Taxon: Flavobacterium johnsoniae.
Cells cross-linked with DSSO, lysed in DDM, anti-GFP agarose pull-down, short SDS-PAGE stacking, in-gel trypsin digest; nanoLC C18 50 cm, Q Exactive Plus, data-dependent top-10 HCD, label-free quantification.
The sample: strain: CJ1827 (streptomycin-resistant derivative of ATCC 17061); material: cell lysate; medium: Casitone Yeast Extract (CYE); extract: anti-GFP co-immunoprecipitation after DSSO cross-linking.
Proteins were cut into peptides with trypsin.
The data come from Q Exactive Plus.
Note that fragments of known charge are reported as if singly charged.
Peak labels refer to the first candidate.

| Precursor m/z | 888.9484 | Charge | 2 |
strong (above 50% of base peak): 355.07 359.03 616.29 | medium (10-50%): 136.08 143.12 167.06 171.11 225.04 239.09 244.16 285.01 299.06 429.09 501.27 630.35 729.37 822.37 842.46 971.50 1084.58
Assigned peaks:
136.08	imm Y
143.12	a2
171.11	b2
244.16	y2
501.27	y5
616.29	y6
729.37	y7
842.46	y8
971.50	y9
1084.58	y10
Call: GLETEYLELIN[Deamidated]GEAPK, almost certain
Mods: deamidation on N11
Calculated mass: 1775.8829 Da
Precursor error: -0.4 ppm
Intensity explained: 48%
Cleavages seen: 8 of 15
Protein: GlcNAc-PI de-N-acetylase (SAMN05444388_11021, A0A1M5SIW9)
Location: 268-283
Residues the ladder does not order: G1-L2, E3-Y6, G12-A14, P15-K16